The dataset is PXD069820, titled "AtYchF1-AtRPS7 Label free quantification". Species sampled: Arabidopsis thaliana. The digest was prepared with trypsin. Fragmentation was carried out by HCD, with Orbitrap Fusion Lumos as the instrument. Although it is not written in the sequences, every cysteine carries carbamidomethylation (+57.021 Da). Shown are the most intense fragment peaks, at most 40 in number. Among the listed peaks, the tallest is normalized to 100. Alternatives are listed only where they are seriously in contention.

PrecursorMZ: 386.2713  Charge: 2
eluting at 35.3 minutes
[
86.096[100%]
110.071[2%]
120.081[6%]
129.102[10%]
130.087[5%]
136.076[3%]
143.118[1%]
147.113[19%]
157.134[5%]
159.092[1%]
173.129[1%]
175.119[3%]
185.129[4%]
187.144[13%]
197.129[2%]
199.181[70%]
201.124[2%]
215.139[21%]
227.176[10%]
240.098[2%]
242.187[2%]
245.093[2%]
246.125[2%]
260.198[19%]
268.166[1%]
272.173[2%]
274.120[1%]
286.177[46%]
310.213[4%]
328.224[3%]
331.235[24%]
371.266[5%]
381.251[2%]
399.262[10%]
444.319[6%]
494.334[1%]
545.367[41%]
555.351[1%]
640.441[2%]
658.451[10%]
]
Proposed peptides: {"LITIAIK": "low, 50%", "ILTIALK": "low, 50%"}
I/L variants: identical fragment masses.
Precursor neutral mass: 770.528 Da
Peaks accounted for under the best match: 86.096: Imm-L/I | 199.181: a2 | 286.177: TIA internal | 545.367: y5 | 331.235: y3 | 215.139: IT internal | 147.113: y1 | 260.198: y2 | 187.144: IT-CO internal | 399.262: ITIA internal | 227.176: b2 | 129.102: y1-H2O | 658.451: y6 | 444.319: y4 | 130.087: y1-NH3 | 157.134: IA-CO internal | 310.213: b3-H2O | 185.129: IA internal | 328.224: b3 | 640.441: y6-H2O | 242.187: y2-H2O | 197.129: IT-H2O internal | 494.334: b5-H2O | 268.166: TIA-H2O internal